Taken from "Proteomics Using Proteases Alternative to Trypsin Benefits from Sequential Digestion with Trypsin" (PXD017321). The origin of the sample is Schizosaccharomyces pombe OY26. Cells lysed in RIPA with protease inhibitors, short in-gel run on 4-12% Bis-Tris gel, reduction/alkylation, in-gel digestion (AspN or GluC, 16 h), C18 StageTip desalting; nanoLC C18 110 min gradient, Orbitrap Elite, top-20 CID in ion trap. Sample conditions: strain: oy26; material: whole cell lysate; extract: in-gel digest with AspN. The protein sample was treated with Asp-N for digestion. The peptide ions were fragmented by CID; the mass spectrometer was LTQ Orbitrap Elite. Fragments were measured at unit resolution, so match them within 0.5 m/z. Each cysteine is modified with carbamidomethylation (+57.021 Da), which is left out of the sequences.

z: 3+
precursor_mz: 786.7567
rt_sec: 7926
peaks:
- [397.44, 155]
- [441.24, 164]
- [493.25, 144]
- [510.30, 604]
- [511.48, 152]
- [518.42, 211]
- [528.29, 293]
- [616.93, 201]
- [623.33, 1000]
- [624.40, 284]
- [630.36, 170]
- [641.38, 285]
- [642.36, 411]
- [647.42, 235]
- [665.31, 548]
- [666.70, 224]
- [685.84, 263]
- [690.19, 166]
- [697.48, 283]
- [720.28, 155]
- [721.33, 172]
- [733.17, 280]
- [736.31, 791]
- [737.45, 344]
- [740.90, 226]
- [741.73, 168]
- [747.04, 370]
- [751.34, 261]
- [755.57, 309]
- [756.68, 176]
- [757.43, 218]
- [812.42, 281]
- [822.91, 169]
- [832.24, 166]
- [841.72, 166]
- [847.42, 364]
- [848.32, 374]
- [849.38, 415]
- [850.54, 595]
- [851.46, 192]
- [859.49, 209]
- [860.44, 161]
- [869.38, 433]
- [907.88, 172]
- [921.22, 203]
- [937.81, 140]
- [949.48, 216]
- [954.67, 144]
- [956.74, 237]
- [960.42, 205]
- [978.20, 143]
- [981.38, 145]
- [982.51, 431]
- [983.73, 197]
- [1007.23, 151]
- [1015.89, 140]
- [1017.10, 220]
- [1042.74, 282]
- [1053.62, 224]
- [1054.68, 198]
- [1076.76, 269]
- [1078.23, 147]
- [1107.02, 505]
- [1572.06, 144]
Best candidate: DVLLSIPVGSSTINLLAFNGAQE, 90%
Modifications: none
Mass error: +0.2 ppm
Share of listed intensity explained: 38%
Cleavages seen: 9 of 22
Protein: Sexual differentiation process putative subtilase-type proteinase isp6 (isp6, P40903)
Protein positions: 445-467
Protein's organism: Schizosaccharomyces pombe
Order not fixed by the main ion series: D1-L4, P7-I13, N14-L15, G20-E23
Matched peaks: 441.24 b4+ | 510.30 b5-H2O+ | 511.48 b5-H2O+ M+1 | 528.29 b5+ | 623.33 b6-H2O+ | 624.40 b6-H2O+ M+1 | 641.38 b6+ | 642.36 b13++ | 665.31 y6+ | 736.31 y7+ | 737.45 y7+ M+1 | 755.57 b15++ | 812.42 b16++ | 847.42 b17++ | 849.38 y8+ | 921.22 b18++ | 978.20 b19++